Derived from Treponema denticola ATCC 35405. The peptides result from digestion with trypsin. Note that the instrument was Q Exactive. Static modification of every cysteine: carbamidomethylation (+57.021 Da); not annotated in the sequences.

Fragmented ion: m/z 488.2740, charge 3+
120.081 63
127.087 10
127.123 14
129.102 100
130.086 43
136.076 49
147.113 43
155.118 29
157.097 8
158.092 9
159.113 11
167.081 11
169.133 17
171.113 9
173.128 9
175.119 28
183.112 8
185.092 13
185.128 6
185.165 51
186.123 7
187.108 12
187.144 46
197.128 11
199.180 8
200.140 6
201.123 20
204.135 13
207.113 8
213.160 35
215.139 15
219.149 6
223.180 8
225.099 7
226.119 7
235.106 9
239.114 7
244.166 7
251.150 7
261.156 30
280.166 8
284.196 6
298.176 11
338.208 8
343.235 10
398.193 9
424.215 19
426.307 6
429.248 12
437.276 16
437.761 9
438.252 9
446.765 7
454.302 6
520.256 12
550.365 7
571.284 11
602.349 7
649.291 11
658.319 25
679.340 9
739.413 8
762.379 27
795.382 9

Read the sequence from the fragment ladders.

In neutral form, the 3+ precursor at m/z 488.2740 has a mass of 1461.800 Da.

y-ion ladder, read starting at the C-terminus, from H2O plus a proton (19.018):
y1 147.113: +128.095 = K
y2 204.135: +57.022 = G
y3 261.156: +57.021 = G
y4 424.215: +163.059 = Y
y5 571.284: +147.069 = F
y6 658.319: +87.035 = S
y7 795.382: +137.063 = H
From: last y ion; to: whole peptide (MH+); difference: 667.43 = a gap that this step does not resolve

b ions in order from the N-terminus, measured from a proton (1.007):
b1 155.118: +154.111 = K with the terminal +26.02
b 454.302: +299.184 = a gap that this step does not resolve

The complement of y 795.382 lies 214.13 from b 454.302: tentatively L/I + T, order unknown

These singly charged ions give only part of the sequence: [+26.0157]-K[299.184][214.13]HSFYGGK.

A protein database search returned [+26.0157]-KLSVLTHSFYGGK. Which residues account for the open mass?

Gap 299.184 -> LSV (299.185)
Gap 214.13 -> LT (214.132)
Calculated mass 1461.798 Da; observed 1461.800 Da.

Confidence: probable
Marked peaks: immonium F at 120.081, a(1) at 127.123, y(1)-H2O at 129.102, y(1)-NH3 at 130.086, immonium Y at 136.076, y(1) at 147.113, b(1) at 155.118, internal LS-CO at 173.128, internal LS-H2O at 183.112, internal VL-CO at 185.165, y(2)-H2O at 186.123, y(2)-NH3 at 187.108, internal LT-CO at 187.144, internal LT-H2O at 197.128, internal LS at 201.123, y(2) at 204.135, internal SF-CO at 207.113, internal VL at 213.160, internal LT at 215.139, internal HS at 225.099, internal SF at 235.106, internal TH at 239.114, y(3) at 261.156, b(5) 2+ at 284.196, b(3)-NH3 at 338.208, y(7) 2+ at 398.193, y(4) at 424.215, a(4) at 426.307, b(4)-NH3 at 437.276, b(8)-H2O 2+ at 437.761, b(8)-NH3 2+ at 438.252, b(8) 2+ at 446.765, b(4) at 454.302, b(5)-NH3 at 550.365, y(5) at 571.284, y(6) at 658.319, y(7) at 795.382